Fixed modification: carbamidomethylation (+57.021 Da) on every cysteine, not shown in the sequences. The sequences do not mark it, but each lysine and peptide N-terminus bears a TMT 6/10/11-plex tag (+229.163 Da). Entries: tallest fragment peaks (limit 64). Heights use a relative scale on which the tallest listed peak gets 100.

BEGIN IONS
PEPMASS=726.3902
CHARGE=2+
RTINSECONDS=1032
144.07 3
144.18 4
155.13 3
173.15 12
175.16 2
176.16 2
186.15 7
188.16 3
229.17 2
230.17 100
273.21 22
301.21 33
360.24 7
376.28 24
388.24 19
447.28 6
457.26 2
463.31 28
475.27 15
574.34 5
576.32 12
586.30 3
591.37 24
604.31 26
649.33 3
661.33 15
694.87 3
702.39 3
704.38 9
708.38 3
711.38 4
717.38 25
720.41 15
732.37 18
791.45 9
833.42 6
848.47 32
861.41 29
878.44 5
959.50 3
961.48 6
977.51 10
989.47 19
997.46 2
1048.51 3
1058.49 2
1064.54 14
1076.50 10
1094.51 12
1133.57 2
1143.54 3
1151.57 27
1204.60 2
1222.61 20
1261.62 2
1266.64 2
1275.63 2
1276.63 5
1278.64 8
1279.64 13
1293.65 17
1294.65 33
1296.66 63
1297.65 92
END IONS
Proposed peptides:
* ASSEGAEQSK (0.99)
Formula: C54[13C]8H104N14[15N]2O23; Calculated monoisotopic mass: 1450.7669 Da; Bonds covered: 9 of 9; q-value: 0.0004
Fragment annotation:
ion	m/z
tag ion	230.17
a1	273.21
b1	301.21
a2	360.24
y1	376.28
b2	388.24
a3	447.28
b3-H2O	457.26
y2	463.31
b3	475.27
y3-NH3	574.34
a4	576.32
b4-H2O	586.30
y3	591.37
b4	604.31
b5	661.33
y4-H2O	702.39
a6	704.38
p-H2O++	717.38
y4	720.41
b6	732.37
y5	791.45
a7	833.42
y6	848.47
b7	861.41
y7-H2O	959.50
a8	961.48
y7	977.51
b8	989.47
a9	1048.51
b9-H2O	1058.49
y8	1064.54
b9	1076.50
y9-H2O	1133.57
y9	1151.57

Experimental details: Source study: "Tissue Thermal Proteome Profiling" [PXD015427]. The sample was obtained from Rattus norvegicus. The digesting enzyme was trypsin. Note that the data were acquired on Q Exactive with HCD fragmentation.